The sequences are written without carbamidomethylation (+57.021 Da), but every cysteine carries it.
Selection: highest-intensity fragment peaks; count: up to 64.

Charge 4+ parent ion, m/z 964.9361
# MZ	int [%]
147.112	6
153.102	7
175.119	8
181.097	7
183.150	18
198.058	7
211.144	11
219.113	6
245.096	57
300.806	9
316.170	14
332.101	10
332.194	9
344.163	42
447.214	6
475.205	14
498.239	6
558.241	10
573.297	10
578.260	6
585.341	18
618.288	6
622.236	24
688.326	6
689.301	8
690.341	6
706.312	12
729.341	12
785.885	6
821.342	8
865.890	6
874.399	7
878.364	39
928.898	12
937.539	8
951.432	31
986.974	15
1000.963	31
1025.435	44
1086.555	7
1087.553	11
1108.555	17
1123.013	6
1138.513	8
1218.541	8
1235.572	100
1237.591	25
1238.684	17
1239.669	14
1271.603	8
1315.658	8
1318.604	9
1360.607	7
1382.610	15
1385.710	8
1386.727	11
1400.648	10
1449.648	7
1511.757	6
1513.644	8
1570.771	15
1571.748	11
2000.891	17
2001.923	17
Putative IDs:
1) AFITHSGSHGIYEGICNGVPM[Oxidation]VMM[Oxidation]PLFGDQMDNAK | 0.85
2) AFITHSGSHGIYEGICNGVPM[Oxidation]VM[Oxidation]MPLFGDQMDNAK | 0.15
Localization is not certain.
Molecular formula: C166H254N44O52S5
Monoisotopic mass: 3855.7187 Da
Mass error: -0.9 ppm
Bond coverage: 23 of 34
Precursor neutral mass: 3855.715 Da
Stretches of unproven order: A1-F2, T4-G10, N17-G18, P20-M21, D32-A34
Peaks accounted for for the leading candidate:
y1 147.11
internal PL-28 183.15
internal PL 211.14
b2 219.11
internal PM[Oxidation] 245.10
internal CNG 332.10
b3 332.19
internal VPM[Oxidation] 344.16
y4 447.21
internal PM[Oxidation]VM 475.21
b10^2 498.24
y5 578.26
y11^2 618.29
internal PM[Oxidation]VMM[Oxidation] 622.24
y6-17 689.30
y6 706.31
b14^2 729.34
b15^2 785.89
y7 821.34
b16^2 865.89
y8 878.36
y16^2 928.90
b18^2 951.43
b19^2 1000.96
y9 1025.44
b11 1108.56
b21^2 1123.01
y10 1138.51
y11-17 1218.54
y11 1235.57
b12 1271.60
y12-64 1318.60
y12 1382.61
b13 1400.65
y13-64 1449.65
y13 1513.64
b15 1570.77
b19 2000.89
Apparently also in the isolation window: IAVGSDADIVIWDPEATR (2+, m/z 964.49): y1 175.12, y5 573.30, y6 688.33, y7 874.40, y9 1086.56, y12 1385.71

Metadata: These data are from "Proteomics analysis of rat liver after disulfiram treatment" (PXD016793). The sample under study is from Rattus norvegicus. Recorded for this sample: strain: Sprague-Dawley; material: liver; treatment: disulfiram; dose: 100 mg/kg body weight; medium: standard diet; time: 12 weeks. For digestion, trypsin was used. Acquisition: HCD on Q Exactive.